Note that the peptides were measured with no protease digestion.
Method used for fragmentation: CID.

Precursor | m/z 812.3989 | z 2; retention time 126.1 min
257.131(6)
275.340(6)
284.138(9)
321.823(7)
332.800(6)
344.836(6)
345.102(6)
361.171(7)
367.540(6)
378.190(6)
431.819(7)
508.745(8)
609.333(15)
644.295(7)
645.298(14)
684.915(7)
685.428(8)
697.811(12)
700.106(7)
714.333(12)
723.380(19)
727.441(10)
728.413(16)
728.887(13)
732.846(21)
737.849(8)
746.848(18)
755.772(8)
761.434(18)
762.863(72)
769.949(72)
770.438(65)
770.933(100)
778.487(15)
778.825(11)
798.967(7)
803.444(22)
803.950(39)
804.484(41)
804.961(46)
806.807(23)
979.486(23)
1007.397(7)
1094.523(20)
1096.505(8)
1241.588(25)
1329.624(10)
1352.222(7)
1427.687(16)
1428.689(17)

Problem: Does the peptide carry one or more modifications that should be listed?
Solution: No reportable modification.

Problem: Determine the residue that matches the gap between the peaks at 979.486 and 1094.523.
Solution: Here the gap is 115.037, a match for aspartate (D) with its residue mass of 115.027.

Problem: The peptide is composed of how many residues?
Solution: The peptide has 13 residues.

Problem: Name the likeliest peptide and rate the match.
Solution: VPWFDQQNGRTYL
Assignment confidence: 99%

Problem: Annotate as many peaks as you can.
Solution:
609.333,y5
645.298,b5
714.333,y11 2+
723.380,y6
737.849,b12-H2O 2+
746.848,b12 2+
762.863,y12 2+
979.486,y8
1094.523,y9
1241.588,y10
1329.624,b11
1427.687,y11
1428.689,y11 M+1